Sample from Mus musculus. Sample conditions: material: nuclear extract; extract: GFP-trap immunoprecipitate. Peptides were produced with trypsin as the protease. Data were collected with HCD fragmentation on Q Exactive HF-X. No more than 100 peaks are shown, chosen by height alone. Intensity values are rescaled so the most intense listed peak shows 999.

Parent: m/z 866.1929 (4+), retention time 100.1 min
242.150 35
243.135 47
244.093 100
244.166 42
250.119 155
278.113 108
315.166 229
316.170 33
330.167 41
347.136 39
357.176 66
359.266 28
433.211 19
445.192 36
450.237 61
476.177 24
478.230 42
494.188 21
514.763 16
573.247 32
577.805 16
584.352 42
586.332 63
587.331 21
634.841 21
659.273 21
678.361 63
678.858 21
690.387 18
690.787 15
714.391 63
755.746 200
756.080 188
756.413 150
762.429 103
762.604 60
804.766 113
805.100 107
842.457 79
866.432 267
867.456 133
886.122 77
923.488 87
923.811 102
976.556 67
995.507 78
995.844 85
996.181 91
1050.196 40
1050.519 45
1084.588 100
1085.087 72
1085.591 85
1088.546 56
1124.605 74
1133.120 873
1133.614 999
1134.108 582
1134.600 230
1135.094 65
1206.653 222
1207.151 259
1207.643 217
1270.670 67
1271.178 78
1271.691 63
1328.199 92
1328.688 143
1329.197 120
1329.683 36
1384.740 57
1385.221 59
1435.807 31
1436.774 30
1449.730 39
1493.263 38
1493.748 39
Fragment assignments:
  242.150 int QI
  243.135 int EL
  244.093 int DQ
  250.119 int NY-CO
  278.113 int NY
  315.166 b3
  316.170 b3 13C
  330.167 int SEL
  357.176 int LDQ
  445.192 int SELD
  450.237 y7 2+
  478.230 b4
  494.188 int NYSE
  634.841 y10 2+
  678.361 y11 2+
  678.858 y11 2+ 13C
  755.746 y19 3+
  756.080 y19 3+ 13C
  756.413 y19 3+ 13C2
  804.766 y20 3+
  805.100 y20 3+ 13C
  923.488 y23 3+
  976.556 y16 2+
  995.507 y25 3+
  995.844 y25 3+ 13C
  996.181 y25 3+ 13C2
  1084.588 y18 2+
  1085.087 y18 2+ 13C
  1085.591 y18 2+ 13C2
  1088.546 b19-H2O 2+
  1124.605 y19-NH3 2+
  1133.120 y19 2+
  1133.614 y19 2+ 13C
  1134.108 y19 2+ 13C2
  1134.600 y19 2+ 13C3
  1206.653 y20 2+
  1207.151 y20 2+ 13C
  1207.643 y20 2+ 13C2
  1270.670 y21 2+
  1271.178 y21 2+ 13C
  1271.691 y21 2+ 13C2
  1328.199 y22 2+
  1384.740 y23 2+
  1493.263 b26-NH3 2+
Proposed peptide: SINYSELDQFPSELEKLISQIQPEVNRER
P(correct): 0.90
Modifications: none
Elemental formula: C151H241N41O52
Calculated mass: 3460.7474 Da
Backbone bonds with an ion: 12 of 28
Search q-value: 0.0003
Protein match: Lymphocyte-specific helicase (Hells, Q60848)
Position in protein: 498-526
Taxon: Mus musculus